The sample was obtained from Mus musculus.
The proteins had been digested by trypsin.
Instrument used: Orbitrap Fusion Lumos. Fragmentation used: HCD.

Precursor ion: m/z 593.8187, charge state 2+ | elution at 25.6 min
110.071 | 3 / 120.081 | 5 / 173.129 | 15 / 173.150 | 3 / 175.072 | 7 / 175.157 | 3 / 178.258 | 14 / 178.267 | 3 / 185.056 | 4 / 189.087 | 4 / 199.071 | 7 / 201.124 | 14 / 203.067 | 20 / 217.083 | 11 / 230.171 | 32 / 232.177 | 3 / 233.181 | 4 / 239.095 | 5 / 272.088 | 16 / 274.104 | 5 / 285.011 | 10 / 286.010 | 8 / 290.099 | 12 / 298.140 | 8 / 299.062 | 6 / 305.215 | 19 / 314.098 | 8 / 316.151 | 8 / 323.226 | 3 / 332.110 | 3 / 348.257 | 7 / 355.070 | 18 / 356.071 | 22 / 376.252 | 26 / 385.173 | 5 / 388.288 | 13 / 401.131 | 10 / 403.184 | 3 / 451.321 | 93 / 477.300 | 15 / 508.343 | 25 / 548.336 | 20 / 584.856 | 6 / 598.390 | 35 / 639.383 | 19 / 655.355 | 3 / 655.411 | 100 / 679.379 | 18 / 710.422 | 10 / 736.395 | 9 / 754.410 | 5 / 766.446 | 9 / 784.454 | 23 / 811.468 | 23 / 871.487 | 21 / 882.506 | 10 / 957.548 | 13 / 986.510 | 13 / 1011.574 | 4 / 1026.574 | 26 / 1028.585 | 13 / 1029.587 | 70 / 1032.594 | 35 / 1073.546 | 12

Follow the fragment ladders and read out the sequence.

Precursor neutral mass is 1185.623 Da (m/z 593.8187, charge state 2+).

The y series is read from the C-terminus and starts from water plus a proton (19.018):
y1 451.321: +432.303 = K(+304.21)
y2 598.390: +147.069 = F
y3 655.411: +57.021 = G
y4 784.454: +129.043 = E
y5 871.487: +87.033 = S
y6 986.510: +115.023 = D
y7 1073.546: +87.036 = S
Subtracting the last y ion from MH+: 113.08 = L/I

With a proton (1.007) as the starting point, the b ladder from the N-terminus reads:
b2 201.124: +200.117 = maybe L/I + S, or T + V; order not shown
b3 316.151: +115.027 = D
b4 403.184: +87.033 = S

ISDSEGFK(tmtpro) is the matched peptide, and its calculated mass is 1185.620 Da. Caveat: nothing in these steps tells L from I.

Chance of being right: 0.99
Assignments:
ion	m/z
imm. F	120.081
a2	173.129
b2	201.124
internal SDS-18	272.088
internal SEG	274.104
internal SDS	290.099
b3-18	298.140
tag ion	305.215
internal DSE-18	314.098
b3	316.151
internal DSE	332.110
b4-18	385.173
b4	403.184
y1	451.321
y2	598.390
y3	655.411
y4-18	766.446
y4	784.454
y5	871.487
y6	986.510
y7	1073.546